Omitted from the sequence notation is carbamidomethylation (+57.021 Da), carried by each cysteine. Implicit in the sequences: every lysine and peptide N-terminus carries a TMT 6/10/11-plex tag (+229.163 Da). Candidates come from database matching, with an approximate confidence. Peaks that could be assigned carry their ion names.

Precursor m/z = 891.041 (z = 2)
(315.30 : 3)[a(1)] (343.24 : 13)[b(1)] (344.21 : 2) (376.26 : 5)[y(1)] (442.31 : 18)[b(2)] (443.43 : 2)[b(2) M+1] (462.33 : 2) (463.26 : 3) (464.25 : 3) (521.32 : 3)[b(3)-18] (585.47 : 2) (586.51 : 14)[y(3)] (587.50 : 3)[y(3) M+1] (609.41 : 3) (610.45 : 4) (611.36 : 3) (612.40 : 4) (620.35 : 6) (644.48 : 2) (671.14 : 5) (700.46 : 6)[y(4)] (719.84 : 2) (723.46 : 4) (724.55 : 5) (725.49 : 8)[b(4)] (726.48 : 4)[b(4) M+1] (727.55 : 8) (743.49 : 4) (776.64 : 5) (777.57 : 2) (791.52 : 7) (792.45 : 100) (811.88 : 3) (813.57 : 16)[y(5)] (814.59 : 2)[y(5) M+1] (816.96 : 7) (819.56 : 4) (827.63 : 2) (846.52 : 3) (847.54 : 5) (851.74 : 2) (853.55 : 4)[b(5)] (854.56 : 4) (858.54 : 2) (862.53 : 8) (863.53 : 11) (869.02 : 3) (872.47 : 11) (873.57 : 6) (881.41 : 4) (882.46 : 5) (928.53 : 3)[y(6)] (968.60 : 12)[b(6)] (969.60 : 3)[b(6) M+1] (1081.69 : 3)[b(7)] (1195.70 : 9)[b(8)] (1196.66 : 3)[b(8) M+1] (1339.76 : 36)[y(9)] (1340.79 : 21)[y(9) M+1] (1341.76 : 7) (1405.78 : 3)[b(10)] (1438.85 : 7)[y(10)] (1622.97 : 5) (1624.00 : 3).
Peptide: IVPWQDLNPLK
Match probability: 0.99
Mods: only the fixed ones
Elemental formula: C79[13C]8H139N17[15N]2O20
Calculated monoisotopic mass: 1780.0653 Da
Matched intensity: 42%
Backbone bonds with an ion: 8 of 10
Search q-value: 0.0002
Precursor neutral mass: 1780.067 Da
Residues whose order the peaks leave open: P3-W4, P9-L10

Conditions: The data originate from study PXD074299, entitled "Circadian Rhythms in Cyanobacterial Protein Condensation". The origin of the sample is Synechococcus elongatus PCC 7942 = FACHB-805. Sample conditions: strain: PCC 7942; time: dusk; extract: insoluble pellet fraction. Digest: trypsin. Run on Orbitrap Fusion Lumos, fragmented with CID. Expect fragment mass errors of up to 0.5 m/z.